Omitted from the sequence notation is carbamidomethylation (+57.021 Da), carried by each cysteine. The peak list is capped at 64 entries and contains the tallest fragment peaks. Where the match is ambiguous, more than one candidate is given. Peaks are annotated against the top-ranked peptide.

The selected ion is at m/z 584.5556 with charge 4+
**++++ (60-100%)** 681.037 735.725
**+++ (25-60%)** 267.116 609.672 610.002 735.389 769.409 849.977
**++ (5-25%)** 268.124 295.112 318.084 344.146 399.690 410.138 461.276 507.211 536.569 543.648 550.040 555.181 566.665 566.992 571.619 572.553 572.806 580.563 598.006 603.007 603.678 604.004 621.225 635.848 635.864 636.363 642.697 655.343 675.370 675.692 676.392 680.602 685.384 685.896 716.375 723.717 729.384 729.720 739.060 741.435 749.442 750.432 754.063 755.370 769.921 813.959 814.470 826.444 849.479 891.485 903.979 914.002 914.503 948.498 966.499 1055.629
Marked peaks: y4 at 461.276, y9 at 1055.629, y11 2+ +NT at 635.864, y12 2+ +V at 685.384, y13 2+ +K at 749.442, y14 2+ +E at 813.959, y15 2+ +A at 849.479, y15 3+ at 566.665, y16 2+ +E at 914.002, y16 3+ at 609.672, y17 3+ +V at 642.697, y18 3+ +D at 681.037, y19 3+ +Y at 735.389, b2 +MY at 295.112, b3 +D at 410.138, b17 2+ at 966.499, y6-H2O at 655.343, y12-H2O 2+ at 676.392, a2 at 267.116, DVE internal at 344.146, YDVE internal at 507.211, y16 3+ 13C at 610.002, y11 2+ 13C at 636.363, y19 3+ 13C at 735.725, y16 2+ 13C at 914.503
Candidate peptides:
1. MYDVEAEKVNTLIRPDGEKK, very high, 99%
PTMs: none
Calculated monoisotopic mass: 2334.1889 Da
Explained intensity: 59%
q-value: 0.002
Neutral mass: 2334.193 Da
Order not fixed by the main ion series: N10-T11, L12-D16, E18-K20

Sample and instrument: The biological source of the sample is Adineta vaga. Soluble protein extraction by Dounce lysis, dialysis, FASP tryptic digestion, nanoUHPLC (C18 25 cm) on timsTOF Pro (Bruker) nanoLC-MS/MS. Sample details: material: whole animal soluble protein extract. The proteins had been digested by trypsin. MS used: timsTOF Pro.